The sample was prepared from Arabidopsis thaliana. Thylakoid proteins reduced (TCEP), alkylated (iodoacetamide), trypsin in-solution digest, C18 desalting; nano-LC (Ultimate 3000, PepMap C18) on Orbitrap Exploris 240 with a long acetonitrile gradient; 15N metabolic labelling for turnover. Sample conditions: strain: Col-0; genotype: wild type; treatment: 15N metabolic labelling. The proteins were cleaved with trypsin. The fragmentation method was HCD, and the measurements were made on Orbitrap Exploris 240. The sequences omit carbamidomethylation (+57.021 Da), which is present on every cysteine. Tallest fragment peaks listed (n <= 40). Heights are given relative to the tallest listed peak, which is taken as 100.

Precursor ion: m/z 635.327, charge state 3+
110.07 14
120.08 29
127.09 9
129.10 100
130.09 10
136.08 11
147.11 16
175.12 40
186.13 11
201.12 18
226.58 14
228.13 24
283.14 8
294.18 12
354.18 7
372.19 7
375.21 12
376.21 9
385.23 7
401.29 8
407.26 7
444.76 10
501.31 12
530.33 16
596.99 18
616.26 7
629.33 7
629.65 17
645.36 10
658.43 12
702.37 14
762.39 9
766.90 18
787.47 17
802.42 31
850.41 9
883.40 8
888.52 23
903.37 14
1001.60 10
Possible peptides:
  N(+0.98)GKAEDTGELTEKEIIR - very high, 98%
Monoisotopic mass: 1902.9535 Da
Share of listed intensity explained: 49%
Neutral mass: 1902.959 Da
Order taken from the database: G2-K3, T7-E9
Peak assignments: 175.12 y1, 802.42 y14++, 888.52 y7, 596.99 y16+++, 766.90 y13++, 629.65 precursor-NH3+++, 787.47 y6, 530.33 y4, 903.37 b9, 702.37 y12++, 658.43 y5, 501.31 y8++, 186.13 int GK, 1001.60 y8, 444.76 y7++, 283.14 b3-H2O, 401.29 y3, 616.26 b6, 372.19 b4, 354.18 b4-H2O, 385.23 y6-H2O++, 629.33 precursor-H2O+++